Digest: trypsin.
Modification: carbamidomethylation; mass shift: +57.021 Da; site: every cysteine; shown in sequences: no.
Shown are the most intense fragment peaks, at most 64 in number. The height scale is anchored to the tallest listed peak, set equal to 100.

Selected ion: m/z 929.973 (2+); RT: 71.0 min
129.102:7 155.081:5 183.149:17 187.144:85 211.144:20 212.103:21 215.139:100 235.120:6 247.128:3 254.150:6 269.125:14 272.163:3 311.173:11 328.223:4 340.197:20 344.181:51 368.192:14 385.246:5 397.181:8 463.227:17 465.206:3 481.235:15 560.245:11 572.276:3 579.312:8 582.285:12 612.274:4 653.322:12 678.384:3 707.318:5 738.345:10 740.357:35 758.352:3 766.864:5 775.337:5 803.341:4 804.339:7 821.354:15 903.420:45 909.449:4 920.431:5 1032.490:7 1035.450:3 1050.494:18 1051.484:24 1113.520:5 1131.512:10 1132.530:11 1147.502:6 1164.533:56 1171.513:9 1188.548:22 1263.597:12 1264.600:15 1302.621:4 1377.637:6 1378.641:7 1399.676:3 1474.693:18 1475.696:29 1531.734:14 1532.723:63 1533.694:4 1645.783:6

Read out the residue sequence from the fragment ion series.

Precursor neutral mass is 1857.931 Da (m/z 929.973, charge state 2+).

y series, read from the C-terminus, beginning at water plus a proton (19.018):
y2 247.128: +228.110 = tentatively D + L/I, or E + V, or M + P, order unknown
y3 344.181: +97.053 = P
y4 481.235: +137.054 = H
y5 582.285: +101.050 = T
y6 653.322: +71.037 = A
y7 740.357: +87.035 = S
y8 903.420: +163.063 = Y
y9 1050.494: +147.074 = F
y10 1164.533: +114.039 = N
y11 1263.597: +99.064 = V
y12 1377.637: +114.040 = N
y13 1474.693: +97.056 = P
y14 1531.734: +57.041 = G
Last y ion to whole peptide (MH+): 327.20 = a stretch of undetermined residues

With a proton (1.007) as the starting point, the b ladder from the N-terminus reads:
b2 215.139: +214.132 = tentatively L/I + T, order unknown
b3 328.223: +113.084 = L/I
b4 385.246: +57.023 = G

That gives {214.132}LGPNVNFYSATHP{228.110}; these steps do not settle the rest. I and L are not distinguished.

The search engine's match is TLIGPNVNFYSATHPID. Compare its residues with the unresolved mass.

Gap 214.132 -> TL (214.132)
Gap 228.110 -> ID (228.111)
Calculated mass 1857.926 Da; observed 1857.931 Da.

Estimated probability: 99%
Interpreted peaks: 215.139 b2 | 187.144 a2 | 1164.533 y10 | 344.181 y3 | 903.420 y8 | 740.357 y7 | 1475.696 y13 iso1 | 212.103 PN internal | 211.144 PI internal | 1050.494 y9 | 1474.693 y13 | 463.227 y4-H2O | 183.149 PI-CO internal | 1264.600 y11 iso1 | 481.235 y4 | 1531.734 y14 | 368.192 GPNV internal | 269.125 GPN internal | 1263.597 y11 | 653.322 y6 | 582.285 y5 | 311.173 PNV internal | 579.312 b6-NH3 | 397.181 SATH internal | 1378.641 y12 iso1 | 1032.490 y9-H2O | 235.120 HP internal | 1147.502 y10-NH3 | 1377.637 y12 | 155.081 GP internal | 385.246 b4 | 328.223 b3 | 678.384 b7-NH3 | 247.128 y2